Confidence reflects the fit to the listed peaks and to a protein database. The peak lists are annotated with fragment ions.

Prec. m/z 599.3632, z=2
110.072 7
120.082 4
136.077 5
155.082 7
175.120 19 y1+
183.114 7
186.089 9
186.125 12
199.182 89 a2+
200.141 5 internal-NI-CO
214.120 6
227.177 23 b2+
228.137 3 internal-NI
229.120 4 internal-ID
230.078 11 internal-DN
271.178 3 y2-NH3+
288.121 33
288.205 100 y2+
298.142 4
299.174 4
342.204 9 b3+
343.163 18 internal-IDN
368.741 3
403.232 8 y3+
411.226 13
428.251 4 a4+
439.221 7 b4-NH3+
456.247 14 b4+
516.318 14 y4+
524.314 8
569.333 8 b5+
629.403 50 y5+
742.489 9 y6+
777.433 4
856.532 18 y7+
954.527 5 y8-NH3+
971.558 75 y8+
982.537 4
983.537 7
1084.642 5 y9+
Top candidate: LIDNIIIDIR
Certainty: secure, 99%
Alternatives: -
Precursor error: -0.9 ppm; Backbone bonds with an ion: 9 of 9; Protein's organism: Bacillus subtilis

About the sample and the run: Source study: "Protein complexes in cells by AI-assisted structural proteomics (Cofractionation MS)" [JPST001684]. The biological source of the sample is Bacillus subtilis subsp. subtilis str. 168. The digest was prepared with trypsin. Spectrometer: Q Exactive.